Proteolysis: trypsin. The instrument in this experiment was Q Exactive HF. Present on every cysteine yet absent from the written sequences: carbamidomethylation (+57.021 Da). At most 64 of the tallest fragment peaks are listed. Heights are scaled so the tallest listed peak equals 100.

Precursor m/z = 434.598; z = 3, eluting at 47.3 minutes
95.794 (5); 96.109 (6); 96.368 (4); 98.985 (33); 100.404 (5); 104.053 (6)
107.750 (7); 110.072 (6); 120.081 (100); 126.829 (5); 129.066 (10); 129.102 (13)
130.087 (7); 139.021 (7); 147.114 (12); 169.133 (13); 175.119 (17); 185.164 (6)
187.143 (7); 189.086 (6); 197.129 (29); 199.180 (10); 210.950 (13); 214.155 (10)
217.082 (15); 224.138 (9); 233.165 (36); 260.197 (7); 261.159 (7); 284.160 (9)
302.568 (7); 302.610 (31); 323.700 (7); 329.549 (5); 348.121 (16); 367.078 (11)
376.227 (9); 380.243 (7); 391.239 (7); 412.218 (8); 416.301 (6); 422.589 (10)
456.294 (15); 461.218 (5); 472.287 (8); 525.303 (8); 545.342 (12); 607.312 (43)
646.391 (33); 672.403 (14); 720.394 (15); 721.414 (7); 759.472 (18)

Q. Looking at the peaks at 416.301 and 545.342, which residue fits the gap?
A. Delta = 129.041; match: glutamate (E) (residue mass 129.043).

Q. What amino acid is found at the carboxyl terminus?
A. The residue is arginine (R).

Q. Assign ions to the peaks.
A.
175.119 y1 +R
416.301 y3 +LK
545.342 y4 +E
646.391 y5 +T
323.700 y5^2+
759.472 y6 +L
380.243 y6^2+
224.138 b2-H2O
412.218 b4-H2O
525.303 b5-H2O
214.155 a2

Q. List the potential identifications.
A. QISTLLTELKR [0.99]